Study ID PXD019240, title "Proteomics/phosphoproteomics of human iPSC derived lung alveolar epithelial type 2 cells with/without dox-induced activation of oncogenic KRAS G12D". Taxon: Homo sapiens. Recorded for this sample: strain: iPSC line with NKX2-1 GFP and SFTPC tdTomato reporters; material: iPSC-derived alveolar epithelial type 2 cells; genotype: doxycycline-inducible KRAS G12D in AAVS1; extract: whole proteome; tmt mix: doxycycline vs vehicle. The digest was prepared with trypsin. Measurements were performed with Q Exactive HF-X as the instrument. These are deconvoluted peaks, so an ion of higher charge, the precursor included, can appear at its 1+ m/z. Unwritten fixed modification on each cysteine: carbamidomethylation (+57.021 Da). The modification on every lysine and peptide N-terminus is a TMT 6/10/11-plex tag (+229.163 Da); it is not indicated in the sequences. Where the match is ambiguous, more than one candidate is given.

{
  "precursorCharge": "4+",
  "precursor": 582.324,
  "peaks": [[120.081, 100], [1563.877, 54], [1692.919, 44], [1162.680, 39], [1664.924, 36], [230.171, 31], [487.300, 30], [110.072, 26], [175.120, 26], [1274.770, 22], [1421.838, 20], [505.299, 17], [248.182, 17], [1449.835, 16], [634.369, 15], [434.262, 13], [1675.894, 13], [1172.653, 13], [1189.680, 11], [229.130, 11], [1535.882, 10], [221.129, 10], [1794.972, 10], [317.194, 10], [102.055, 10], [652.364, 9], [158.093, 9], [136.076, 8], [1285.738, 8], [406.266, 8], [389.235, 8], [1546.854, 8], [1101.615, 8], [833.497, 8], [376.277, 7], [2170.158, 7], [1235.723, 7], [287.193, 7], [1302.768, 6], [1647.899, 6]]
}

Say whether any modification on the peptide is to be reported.
No modification to report.

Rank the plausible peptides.
MKDREALFNEFVAAAR
Match confidence: very high

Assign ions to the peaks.
immonium E	102.055
immonium F	120.081
y1-NH3+	158.093
y1+	175.120
y2-NH3+	229.130
cleaved tag	230.171
y3+	317.194
y5+	487.300
y6+	634.369
b3+	833.497
b5-NH3+	1101.615
b6-NH3+	1172.653
b6+	1189.680
a7+	1274.770
b7-NH3+	1285.738
b7+	1302.768
a8+	1421.838
b8+	1449.835
a9+	1535.882
b9-NH3+	1546.854
b9+	1563.877
a10+	1664.924
b10-NH3+	1675.894
b10+	1692.919